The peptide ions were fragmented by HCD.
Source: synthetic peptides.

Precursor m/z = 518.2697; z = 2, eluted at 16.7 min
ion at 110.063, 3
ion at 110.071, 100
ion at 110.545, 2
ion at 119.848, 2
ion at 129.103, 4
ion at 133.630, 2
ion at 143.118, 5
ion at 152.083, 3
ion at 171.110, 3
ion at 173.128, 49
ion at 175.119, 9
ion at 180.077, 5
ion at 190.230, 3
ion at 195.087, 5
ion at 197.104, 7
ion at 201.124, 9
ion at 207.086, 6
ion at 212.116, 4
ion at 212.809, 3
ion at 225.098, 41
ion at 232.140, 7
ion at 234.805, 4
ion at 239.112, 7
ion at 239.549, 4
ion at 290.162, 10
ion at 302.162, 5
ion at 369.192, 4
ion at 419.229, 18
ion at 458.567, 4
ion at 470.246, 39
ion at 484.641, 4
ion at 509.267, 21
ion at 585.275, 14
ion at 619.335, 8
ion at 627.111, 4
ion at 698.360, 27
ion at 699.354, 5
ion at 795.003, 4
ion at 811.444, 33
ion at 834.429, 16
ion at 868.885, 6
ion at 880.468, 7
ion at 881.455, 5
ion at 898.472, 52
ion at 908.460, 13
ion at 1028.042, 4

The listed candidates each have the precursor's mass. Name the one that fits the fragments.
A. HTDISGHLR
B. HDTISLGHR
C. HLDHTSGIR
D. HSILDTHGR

D, HSILDTHGR. b and y ions matched: 3 for A, 3 for B, 2 for C and 8 for D.

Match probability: 99%
Ions assigned: 110.071 (imm(H)), 173.128 (internal SI-CO), 175.119 (y1), 195.087 (internal HG), 197.104 (a2), 201.124 (internal SI), 207.086 (b2-H2O), 225.098 (b2), 232.140 (y2), 239.112 (internal TH), 470.246 (y4), 509.267 (precursor-H2O^2), 585.275 (y5), 698.360 (y6), 811.444 (y7), 880.468 (y8-H2O), 881.455 (y8-NH3), 898.472 (y8)